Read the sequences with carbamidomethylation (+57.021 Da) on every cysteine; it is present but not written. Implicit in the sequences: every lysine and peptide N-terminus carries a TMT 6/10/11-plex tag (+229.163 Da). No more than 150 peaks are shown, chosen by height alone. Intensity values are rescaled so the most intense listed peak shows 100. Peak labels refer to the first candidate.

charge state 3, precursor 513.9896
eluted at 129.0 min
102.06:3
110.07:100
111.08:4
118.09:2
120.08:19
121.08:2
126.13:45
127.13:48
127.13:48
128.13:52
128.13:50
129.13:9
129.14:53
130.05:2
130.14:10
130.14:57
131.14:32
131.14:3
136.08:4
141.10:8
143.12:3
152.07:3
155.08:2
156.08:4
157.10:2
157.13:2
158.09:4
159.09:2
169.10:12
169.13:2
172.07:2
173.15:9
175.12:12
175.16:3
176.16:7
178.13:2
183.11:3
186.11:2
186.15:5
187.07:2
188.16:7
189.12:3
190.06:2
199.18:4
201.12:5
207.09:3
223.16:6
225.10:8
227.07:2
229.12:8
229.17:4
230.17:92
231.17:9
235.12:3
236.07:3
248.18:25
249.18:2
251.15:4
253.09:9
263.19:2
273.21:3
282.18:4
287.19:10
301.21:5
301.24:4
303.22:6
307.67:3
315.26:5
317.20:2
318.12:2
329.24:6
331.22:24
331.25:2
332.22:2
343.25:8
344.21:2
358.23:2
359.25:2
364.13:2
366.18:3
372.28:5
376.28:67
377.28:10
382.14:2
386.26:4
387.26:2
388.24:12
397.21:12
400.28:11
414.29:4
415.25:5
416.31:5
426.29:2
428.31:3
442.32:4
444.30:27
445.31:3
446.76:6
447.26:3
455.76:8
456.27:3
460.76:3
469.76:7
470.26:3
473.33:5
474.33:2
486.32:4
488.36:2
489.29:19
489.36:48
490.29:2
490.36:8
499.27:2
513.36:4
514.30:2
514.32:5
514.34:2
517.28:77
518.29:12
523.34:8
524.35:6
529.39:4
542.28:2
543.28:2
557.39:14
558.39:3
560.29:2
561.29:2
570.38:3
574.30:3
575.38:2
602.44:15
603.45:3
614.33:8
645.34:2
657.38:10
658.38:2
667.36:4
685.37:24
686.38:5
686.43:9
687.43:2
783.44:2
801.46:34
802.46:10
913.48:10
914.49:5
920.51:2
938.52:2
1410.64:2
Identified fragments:
ion	m/z
y1+	376.28
y2+	489.36
y3+	602.44
b1+	331.22
b2+	444.30
b3+	557.39
b4+	686.43
b5+	801.46
b6+	938.52
b6++	469.76
y1-NH3+	359.25
b2-H2O+	426.29
b5-H2O+	783.44
b6-H2O+	920.51
b6-H2O++	460.76
a1+	303.22
a2+	416.31
a3+	529.39
internal EDH-H2O	364.13
internal DHL	366.18
internal EDH	382.14
Imm-E	102.06
Imm-H	110.07
tag ion	230.17
reporter	126.13
reporter	127.13
reporter	127.13
reporter	128.13
reporter	128.13
reporter	129.13
reporter	129.14
reporter	130.14
reporter	130.14
reporter	131.14
reporter	131.14
Imm-H 13C	111.08
tag ion 13C	231.17
b1+ 13C	332.22
y1+ 13C	377.28
b2+ 13C	445.31
b6++ 13C	470.26
y2+ 13C	490.36
b3+ 13C	558.39
y3+ 13C	603.45
b4+ 13C	687.43
b5+ 13C	802.46
Sequence: TLIEDHLIK
How sure: 99%
Formula: C65[13C]8H124N14[15N]2O19
Monoisotopic mass: 1538.9438 Da
Measured neutral mass: 1538.947 Da
Stretches of unproven order: none

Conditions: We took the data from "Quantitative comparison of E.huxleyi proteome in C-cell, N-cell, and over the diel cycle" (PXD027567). The sample was taken from Emiliania huxleyi. The sample was digested using trypsin. Recorded with HCD fragmentation (instrument: Q Exactive HF).